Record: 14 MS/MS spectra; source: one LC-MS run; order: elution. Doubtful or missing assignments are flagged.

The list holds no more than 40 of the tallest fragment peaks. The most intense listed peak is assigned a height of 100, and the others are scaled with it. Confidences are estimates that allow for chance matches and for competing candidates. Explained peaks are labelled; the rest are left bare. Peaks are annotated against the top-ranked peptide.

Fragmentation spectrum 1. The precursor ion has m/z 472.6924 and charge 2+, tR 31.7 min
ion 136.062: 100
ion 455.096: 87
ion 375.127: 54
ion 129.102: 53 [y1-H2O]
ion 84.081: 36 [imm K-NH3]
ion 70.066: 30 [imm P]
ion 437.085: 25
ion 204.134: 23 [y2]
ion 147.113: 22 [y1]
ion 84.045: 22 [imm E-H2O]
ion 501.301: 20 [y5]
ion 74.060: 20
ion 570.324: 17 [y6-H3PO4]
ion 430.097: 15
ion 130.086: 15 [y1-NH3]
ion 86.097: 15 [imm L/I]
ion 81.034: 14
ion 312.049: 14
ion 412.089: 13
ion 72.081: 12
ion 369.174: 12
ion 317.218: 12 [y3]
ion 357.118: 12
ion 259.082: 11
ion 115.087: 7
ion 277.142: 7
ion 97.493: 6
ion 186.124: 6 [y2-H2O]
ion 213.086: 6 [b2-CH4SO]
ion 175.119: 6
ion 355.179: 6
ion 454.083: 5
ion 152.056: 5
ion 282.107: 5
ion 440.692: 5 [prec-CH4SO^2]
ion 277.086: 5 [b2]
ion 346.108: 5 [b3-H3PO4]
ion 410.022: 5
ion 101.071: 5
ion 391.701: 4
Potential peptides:
1. M(ox)ES(ph)PSLGK (confidence 0.99)
Precursor mass error: -2.1 ppm; Share of listed intensity explained: 39%; Protein match: G protein-regulated inducer of neurite outgrowth 1 (GPRIN1, H9FPJ5); Measured neutral mass: 943.370 Da; Residues whose order the peaks leave open: M1-E2, P4-S5

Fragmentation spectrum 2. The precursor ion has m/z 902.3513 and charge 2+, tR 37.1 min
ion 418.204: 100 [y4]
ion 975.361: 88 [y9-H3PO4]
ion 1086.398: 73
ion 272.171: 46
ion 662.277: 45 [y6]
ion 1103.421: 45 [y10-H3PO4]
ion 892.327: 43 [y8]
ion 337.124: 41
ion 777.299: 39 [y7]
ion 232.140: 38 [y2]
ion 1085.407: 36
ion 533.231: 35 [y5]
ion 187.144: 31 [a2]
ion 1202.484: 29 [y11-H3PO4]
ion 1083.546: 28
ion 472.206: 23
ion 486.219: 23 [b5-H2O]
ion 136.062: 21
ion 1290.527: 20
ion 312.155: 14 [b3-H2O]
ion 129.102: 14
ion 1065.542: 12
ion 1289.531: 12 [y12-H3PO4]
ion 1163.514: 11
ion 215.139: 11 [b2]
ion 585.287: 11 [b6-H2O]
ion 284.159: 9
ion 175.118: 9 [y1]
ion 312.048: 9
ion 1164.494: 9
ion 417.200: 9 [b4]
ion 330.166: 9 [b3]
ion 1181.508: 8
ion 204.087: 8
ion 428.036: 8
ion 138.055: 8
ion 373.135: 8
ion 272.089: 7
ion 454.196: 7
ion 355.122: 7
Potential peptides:
1. ITDSSVQT(ph)DDEDGEGR (confidence 0.99)
Precursor mass error: +2.0 ppm; Share of listed intensity explained: 59%; Measured neutral mass: 1802.688 Da; Residues whose order the peaks leave open: I1-T2, S5-T8, G13-E14

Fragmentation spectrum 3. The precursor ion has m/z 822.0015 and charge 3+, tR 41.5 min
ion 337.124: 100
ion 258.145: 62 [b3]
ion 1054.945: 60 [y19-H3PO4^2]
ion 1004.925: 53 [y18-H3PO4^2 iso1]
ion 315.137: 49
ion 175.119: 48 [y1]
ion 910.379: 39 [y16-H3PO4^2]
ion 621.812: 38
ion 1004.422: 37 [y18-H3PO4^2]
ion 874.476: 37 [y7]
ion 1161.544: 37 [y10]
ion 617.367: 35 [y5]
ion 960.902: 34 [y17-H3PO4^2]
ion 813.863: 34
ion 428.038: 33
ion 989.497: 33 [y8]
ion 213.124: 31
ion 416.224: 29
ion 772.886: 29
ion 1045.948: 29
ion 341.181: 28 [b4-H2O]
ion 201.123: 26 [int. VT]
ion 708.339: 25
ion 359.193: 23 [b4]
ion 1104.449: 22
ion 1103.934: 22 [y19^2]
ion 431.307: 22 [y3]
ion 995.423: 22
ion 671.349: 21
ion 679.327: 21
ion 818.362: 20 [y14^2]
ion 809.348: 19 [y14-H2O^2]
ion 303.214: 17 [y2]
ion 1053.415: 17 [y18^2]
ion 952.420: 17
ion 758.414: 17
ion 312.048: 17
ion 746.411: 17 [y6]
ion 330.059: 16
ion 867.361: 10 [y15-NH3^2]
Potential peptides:
1. TGVTSTS(ph)DSEEEGDDQEGEKKR (confidence 0.55)
2. TGVTSTSDS(ph)EEEGDDQEGEKKR (confidence 0.40)
The site of the modification is ambiguous.
Measured neutral mass: 2462.983 Da

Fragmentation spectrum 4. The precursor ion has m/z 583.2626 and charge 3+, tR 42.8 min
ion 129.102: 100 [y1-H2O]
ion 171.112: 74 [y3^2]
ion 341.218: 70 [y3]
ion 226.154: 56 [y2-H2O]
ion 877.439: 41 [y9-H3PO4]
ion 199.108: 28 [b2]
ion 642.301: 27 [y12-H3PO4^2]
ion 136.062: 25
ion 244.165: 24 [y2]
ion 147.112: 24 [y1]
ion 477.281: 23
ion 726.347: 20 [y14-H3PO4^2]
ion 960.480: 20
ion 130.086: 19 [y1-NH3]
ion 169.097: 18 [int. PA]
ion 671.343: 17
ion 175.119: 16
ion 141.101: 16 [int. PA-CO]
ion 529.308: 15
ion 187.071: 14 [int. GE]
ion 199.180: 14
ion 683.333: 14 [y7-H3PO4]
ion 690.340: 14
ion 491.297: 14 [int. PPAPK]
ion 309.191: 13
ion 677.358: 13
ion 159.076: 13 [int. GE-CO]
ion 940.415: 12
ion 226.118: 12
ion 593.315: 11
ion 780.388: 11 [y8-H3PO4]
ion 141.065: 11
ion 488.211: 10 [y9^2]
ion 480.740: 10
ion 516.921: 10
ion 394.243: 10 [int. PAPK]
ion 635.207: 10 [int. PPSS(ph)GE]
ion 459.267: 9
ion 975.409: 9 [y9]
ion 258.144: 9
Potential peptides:
1. TPPAPKT(ph)PPSS(ph)GEPPK (confidence 0.50)
2. TPPAPKT(ph)PPS(ph)SGEPPK (confidence 0.45)
The site of the modification is ambiguous.
Measured neutral mass: 1746.766 Da

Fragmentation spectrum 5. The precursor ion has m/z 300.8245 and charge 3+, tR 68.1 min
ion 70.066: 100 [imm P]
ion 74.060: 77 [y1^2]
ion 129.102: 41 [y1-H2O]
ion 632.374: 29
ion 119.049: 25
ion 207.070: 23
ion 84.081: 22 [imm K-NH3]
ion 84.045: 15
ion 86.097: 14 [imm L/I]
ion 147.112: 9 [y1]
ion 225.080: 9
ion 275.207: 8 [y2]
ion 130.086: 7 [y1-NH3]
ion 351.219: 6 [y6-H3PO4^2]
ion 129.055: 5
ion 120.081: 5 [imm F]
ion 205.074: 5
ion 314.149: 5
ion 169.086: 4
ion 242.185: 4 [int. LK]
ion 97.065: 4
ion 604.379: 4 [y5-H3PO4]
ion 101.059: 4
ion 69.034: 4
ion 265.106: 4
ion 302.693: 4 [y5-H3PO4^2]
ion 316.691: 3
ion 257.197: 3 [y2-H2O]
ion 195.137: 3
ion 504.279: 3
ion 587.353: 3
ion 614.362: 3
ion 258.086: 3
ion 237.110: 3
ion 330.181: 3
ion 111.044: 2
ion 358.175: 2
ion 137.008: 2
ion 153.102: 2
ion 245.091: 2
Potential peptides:
1. TPS(ph)FLKK (confidence 0.95)
Precursor mass error: -0.1 ppm; Share of listed intensity explained: 64%; Measured neutral mass: 899.452 Da; Residues whose order the peaks leave open: T1-L5

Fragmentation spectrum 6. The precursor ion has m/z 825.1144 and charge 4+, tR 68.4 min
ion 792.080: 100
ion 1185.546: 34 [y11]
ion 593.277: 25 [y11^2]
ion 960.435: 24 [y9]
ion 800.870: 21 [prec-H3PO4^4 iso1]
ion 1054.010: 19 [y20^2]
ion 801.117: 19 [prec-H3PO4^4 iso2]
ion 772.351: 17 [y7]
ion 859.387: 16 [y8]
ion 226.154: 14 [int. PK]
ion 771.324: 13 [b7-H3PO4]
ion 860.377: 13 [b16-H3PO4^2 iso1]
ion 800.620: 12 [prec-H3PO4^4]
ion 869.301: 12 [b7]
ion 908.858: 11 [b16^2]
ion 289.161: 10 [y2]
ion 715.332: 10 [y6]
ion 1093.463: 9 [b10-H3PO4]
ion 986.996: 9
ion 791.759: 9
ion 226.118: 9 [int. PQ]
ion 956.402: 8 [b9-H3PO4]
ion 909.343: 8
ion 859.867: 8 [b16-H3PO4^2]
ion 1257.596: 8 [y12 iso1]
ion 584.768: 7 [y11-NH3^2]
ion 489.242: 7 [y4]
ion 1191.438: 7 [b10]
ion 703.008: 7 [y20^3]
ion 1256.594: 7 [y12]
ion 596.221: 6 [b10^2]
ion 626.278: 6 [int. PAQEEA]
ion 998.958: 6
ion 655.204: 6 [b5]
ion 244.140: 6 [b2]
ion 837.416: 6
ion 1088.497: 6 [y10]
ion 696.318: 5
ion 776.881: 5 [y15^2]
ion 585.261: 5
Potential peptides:
1. RSS(ph)EDVDGQHPAQEEAPKAPQTSGPEAENR (confidence 0.75)
2. RS(ph)SEDVDGQHPAQEEAPKAPQTSGPEAENR (confidence 0.20)
The site of the modification is ambiguous.
Measured neutral mass: 3296.428 Da

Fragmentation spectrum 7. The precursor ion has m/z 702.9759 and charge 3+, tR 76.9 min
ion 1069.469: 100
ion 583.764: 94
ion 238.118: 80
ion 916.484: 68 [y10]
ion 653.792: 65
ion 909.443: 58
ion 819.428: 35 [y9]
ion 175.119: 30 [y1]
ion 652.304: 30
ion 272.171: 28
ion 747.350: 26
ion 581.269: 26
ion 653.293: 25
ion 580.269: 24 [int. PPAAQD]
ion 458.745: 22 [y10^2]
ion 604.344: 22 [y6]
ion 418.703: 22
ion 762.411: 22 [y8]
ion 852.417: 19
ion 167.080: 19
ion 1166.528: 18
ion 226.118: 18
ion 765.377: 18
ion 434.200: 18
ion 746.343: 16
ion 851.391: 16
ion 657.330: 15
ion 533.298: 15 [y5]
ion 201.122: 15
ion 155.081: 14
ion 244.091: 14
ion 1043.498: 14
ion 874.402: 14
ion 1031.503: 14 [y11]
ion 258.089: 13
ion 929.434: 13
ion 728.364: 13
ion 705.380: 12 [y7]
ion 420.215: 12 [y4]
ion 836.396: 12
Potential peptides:
1. EMSPS(ph)PPAAQDPGGTALSSAR (confidence 0.55)
2. EMS(ph)PSPPAAQDPGGTALSSAR (confidence 0.35)
The site of the modification is ambiguous.
Measured neutral mass: 2105.906 Da

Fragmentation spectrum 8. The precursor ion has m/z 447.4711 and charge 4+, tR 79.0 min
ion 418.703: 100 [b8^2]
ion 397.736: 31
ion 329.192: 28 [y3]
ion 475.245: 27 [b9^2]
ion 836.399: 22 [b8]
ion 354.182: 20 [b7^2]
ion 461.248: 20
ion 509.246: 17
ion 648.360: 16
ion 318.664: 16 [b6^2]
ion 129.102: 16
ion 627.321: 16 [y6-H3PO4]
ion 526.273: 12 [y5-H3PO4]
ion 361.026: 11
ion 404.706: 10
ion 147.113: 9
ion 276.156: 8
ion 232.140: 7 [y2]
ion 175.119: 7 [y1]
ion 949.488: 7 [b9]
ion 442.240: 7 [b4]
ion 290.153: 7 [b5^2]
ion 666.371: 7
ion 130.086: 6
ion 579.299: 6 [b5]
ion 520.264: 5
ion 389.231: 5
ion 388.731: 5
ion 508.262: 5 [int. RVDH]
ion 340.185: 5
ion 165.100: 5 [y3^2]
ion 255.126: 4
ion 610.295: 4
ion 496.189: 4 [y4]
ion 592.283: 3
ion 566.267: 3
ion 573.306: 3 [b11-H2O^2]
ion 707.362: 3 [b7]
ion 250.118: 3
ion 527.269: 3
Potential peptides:
1. ARVDHGAEIITQS(ph)PGR (confidence 0.98)
Precursor mass error: +1.7 ppm; Share of listed intensity explained: 61%; Measured neutral mass: 1785.855 Da; Residues whose order the peaks leave open: A1-D4, I10-Q12

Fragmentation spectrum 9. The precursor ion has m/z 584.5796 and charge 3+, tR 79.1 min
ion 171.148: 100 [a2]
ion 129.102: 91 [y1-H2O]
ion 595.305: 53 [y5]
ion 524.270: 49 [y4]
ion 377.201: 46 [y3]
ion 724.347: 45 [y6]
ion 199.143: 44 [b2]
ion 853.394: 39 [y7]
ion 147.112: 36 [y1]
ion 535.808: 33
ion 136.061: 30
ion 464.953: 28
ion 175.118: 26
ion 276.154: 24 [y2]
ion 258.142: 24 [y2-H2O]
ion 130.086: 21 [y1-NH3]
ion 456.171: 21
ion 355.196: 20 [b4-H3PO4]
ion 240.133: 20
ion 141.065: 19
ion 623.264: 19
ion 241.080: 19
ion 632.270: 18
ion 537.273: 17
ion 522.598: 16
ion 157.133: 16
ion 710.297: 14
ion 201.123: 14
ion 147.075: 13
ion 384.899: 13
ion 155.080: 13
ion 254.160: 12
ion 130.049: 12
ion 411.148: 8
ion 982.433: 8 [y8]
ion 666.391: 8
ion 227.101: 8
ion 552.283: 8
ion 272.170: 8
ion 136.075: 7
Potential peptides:
1. VVSS(ph)TSEEEEAFTEK (confidence 0.35)
2. VVS(ph)STSEEEEAFTEK (confidence 0.30)
3. VVSSTS(ph)EEEEAFTEK (confidence 0.20)
4. VVSST(ph)SEEEEAFTEK (confidence 0.10)
The site of the modification is ambiguous.
Measured neutral mass: 1750.717 Da

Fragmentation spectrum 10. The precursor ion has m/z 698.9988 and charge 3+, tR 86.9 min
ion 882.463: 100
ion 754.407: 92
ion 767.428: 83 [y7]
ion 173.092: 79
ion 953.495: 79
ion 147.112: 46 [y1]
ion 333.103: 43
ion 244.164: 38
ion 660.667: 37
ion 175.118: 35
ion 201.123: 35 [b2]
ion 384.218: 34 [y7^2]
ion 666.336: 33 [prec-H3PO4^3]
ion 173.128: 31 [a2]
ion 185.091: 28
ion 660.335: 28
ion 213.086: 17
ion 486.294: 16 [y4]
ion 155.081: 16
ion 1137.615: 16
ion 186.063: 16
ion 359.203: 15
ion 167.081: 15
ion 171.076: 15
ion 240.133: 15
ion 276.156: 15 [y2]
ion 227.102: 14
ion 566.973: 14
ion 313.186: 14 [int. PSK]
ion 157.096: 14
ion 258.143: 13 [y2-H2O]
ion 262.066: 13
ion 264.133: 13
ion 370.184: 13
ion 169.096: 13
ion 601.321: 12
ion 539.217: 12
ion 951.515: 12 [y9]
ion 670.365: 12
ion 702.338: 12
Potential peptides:
1. LSPSKS(ph)PSLS(ph)PSPPSPLEK (confidence 0.45)
2. LSPSKSPS(ph)LS(ph)PSPPSPLEK (confidence 0.15)
3. LSPS(ph)KSPSLS(ph)PSPPSPLEK (confidence 0.10)
4. LSPSKS(ph)PS(ph)LSPSPPSPLEK (confidence 0.10)
The site of the modification is ambiguous.
Measured neutral mass: 2093.975 Da

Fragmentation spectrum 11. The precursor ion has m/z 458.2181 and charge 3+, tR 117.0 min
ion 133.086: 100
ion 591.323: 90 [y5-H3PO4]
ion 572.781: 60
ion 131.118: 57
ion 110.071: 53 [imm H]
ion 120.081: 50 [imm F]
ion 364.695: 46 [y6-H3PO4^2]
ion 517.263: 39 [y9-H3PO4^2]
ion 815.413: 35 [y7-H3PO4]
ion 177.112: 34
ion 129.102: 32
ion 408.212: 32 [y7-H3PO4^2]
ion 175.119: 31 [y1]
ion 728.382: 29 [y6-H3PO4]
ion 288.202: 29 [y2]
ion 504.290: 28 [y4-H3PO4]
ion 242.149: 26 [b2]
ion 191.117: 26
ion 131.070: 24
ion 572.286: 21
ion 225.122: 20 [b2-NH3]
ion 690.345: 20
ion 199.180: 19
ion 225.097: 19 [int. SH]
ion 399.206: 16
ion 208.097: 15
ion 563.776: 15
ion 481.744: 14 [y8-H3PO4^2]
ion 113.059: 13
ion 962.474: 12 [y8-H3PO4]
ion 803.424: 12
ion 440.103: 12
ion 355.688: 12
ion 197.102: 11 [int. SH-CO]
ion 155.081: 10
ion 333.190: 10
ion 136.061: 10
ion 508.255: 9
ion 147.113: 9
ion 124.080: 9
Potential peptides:
1. LQAFSHSFS(ph)IR (confidence 0.85)
2. LQAFSHS(ph)FSIR (confidence 0.15)
The site of the modification is ambiguous.
Precursor mass error: -0.9 ppm; Share of listed intensity explained: 51%; Measured neutral mass: 1371.632 Da; Residues whose order the peaks leave open: L1-Q2, A3-S9

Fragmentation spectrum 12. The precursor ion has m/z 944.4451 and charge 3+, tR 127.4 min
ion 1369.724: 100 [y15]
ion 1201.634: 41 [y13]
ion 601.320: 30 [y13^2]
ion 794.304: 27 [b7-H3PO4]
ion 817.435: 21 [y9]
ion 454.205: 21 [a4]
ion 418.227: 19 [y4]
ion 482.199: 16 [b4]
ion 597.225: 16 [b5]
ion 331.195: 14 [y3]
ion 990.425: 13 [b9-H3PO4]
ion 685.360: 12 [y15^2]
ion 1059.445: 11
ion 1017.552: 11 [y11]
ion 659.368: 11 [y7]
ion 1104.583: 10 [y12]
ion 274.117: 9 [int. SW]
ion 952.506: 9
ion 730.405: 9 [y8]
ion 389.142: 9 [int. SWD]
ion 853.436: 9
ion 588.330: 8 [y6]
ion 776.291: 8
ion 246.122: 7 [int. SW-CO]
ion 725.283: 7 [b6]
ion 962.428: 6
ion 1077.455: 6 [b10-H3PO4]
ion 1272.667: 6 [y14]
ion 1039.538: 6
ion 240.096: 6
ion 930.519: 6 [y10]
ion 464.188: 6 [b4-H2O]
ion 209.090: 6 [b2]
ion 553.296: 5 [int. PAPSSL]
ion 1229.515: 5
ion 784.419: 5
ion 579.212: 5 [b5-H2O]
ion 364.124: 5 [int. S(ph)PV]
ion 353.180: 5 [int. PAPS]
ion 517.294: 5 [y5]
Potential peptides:
1. (pyro)-QPSWDQS(ph)PVSSTVPAPSSLSAAAVSPSK (confidence 0.95)
Precursor mass error: +2.6 ppm; Share of listed intensity explained: 88%; Protein match: Reticulon (RTN4, I2CTJ8); Measured neutral mass: 2830.313 Da; Residues whose order the peaks leave open: Q1-P2, S3-W4, S7-V13, P26-K28

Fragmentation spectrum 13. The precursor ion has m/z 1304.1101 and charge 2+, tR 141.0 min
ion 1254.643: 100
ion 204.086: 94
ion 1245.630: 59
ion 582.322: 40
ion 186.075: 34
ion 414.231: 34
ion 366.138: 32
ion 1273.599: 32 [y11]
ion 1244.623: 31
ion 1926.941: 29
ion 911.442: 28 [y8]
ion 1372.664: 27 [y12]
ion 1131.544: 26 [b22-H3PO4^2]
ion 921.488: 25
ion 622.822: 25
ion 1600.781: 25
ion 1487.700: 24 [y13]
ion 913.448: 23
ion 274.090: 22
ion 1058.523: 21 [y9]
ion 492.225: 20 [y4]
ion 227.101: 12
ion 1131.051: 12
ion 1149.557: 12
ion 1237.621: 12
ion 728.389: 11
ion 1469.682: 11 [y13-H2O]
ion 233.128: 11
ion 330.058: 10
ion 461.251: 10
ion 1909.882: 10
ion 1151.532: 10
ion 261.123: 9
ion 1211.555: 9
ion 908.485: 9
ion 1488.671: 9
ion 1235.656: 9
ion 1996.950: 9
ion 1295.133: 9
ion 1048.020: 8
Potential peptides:
1. KLGGDGS(ph)PTQVDVSQFGSFKEDTK (confidence 0.55)
2. KLGGDGSPT(ph)QVDVSQFGSFKEDTK (confidence 0.30)
The site of the modification is ambiguous.
Protein match: Microtubule-associated protein 1B (Map1b, P15205); Measured neutral mass: 2606.206 Da

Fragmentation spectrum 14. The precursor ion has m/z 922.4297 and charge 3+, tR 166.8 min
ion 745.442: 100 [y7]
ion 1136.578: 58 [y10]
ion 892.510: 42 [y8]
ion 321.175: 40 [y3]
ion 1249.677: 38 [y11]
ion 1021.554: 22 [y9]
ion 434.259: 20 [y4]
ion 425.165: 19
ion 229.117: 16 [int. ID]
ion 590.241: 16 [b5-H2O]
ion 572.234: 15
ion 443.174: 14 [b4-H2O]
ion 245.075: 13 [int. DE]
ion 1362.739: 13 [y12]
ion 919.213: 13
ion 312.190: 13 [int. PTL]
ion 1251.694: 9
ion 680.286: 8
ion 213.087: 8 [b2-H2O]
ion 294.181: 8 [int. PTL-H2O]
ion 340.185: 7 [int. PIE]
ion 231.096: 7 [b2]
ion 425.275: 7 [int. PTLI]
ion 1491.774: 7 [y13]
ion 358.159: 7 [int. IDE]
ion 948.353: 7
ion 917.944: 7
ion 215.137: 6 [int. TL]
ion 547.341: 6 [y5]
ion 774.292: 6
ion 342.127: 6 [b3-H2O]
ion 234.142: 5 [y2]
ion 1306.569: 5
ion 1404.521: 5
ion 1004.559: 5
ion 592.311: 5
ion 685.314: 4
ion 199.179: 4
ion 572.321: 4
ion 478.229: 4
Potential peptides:
1. ETETFSDSS(ph)PIEIIDEFPTLISSK (confidence 0.70)
2. ETETFSDS(ph)SPIEIIDEFPTLISSK (confidence 0.20)
The site of the modification is ambiguous.
Measured neutral mass: 2764.267 Da

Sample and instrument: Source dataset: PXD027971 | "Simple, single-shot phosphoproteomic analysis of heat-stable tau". The study covers Macaca mulatta and Rattus norvegicus. Experimental condition: material: dorsolateral prefrontal cortex; time: 15.5 years of age; age group: young; extract: heat-stable fraction, TiO2 phosphopeptide enrichment. Protein digestion was performed with trypsin. Acquisition instrument: Q Exactive.